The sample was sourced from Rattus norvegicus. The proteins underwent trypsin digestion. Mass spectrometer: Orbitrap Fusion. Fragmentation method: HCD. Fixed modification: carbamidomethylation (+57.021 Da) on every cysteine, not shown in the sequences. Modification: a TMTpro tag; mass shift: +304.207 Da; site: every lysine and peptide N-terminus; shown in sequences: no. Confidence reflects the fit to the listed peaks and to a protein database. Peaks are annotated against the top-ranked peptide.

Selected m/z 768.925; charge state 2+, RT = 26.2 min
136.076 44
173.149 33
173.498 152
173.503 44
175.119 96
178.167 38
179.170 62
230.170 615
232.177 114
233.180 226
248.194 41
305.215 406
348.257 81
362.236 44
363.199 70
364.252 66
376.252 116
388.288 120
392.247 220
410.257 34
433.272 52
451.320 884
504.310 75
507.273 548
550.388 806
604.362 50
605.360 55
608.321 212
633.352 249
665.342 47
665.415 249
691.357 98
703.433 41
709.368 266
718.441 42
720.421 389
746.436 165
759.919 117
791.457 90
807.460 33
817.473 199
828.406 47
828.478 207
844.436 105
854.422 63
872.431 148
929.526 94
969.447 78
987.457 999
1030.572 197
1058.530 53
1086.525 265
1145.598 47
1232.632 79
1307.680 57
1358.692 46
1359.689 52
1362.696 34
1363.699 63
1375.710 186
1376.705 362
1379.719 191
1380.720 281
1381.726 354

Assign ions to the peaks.
imm. Y 136.076, tag ion 305.215, a1 364.252, b1 392.247, y1 451.320, b2 507.273, y2 550.388, b3 608.321, y3 665.415, b4-H2O 691.357, b4 709.368, parent-H2O++ 759.919, y4 828.478, a5 844.436, b5-H2O 854.422, b5 872.431, y5 929.526, b6-H2O 969.447, b6 987.457, y6 1030.572, a7 1058.530, b7 1086.525, y7 1145.598

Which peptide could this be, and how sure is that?
SDTTYDVK, 99%
Probable second peptide in the scan: AQEIAPGDK (2+), giving b2 504.310, b3 633.352, y4 720.421, b4 746.436, y5 791.457, b5 817.473